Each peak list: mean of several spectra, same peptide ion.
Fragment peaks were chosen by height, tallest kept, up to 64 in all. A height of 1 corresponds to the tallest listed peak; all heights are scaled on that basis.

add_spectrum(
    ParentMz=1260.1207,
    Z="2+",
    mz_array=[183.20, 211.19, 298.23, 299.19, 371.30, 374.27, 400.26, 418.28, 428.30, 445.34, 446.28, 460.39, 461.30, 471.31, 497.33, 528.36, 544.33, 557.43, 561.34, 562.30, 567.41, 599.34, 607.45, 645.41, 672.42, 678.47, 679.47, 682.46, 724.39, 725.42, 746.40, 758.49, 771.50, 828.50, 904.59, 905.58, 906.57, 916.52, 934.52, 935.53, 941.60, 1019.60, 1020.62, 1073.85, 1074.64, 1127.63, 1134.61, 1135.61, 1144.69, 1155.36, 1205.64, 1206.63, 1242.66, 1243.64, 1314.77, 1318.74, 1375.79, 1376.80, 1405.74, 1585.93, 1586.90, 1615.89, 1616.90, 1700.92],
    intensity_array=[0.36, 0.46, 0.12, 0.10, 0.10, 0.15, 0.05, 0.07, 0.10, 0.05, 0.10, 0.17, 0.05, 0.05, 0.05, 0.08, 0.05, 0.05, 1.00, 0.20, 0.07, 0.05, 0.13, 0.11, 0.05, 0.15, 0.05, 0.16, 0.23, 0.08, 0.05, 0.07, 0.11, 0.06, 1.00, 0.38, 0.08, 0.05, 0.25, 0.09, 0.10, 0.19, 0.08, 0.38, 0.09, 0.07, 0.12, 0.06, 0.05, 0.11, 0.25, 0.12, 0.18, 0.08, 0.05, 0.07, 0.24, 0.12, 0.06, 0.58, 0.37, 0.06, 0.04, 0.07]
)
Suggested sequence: PLYPGGSFDPLGLADDPEAFAELK
Probability correct: 99%
Modifications: none
Calculated mass: 2518.2268 Da
Protein: Chlorophyll a-b binding protein 1, chloroplastic (CAB1, P12329)
Residues: 184-207
Order not shown by the fragments: P1-L2, G6-S7, P10-L11, P17-E18, A21-K24
Fragment annotation: 183.20 is a2 | 211.19 is b2 | 371.30 is y3-H2O | 374.27 is b3 | 460.39 is y4 | 461.30 is y4 isotope | 471.31 is b4 | 528.36 is b5 | 557.43 is a6 | 567.41 is b6-H2O | 607.45 is y5 | 672.42 is b7 | 678.47 is y6 | 904.59 is y8 | 905.58 is y8 isotope | 916.52 is b9-H2O | 934.52 is b9 | 935.53 is b9 isotope | 1019.60 is y9 | 1020.62 is y9 isotope | 1073.85 is y21++ | 1127.63 is b11-NH3 | 1134.61 is y10 | 1135.61 is y10 isotope | 1144.69 is b11 | 1155.36 is y22++ | 1205.64 is y11 | 1206.63 is y11 isotope | 1314.77 is b13 | 1318.74 is y12 | 1375.79 is y13 | 1376.80 is y13 isotope | 1585.93 is y15 | 1586.90 is y15 isotope | 1615.89 is b16 | 1616.90 is b16 isotope | 1700.92 is y16

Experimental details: The sample was taken from Zea mays. Peptide fragmentation: HCD. Expect fragment mass errors of up to 0.5 m/z.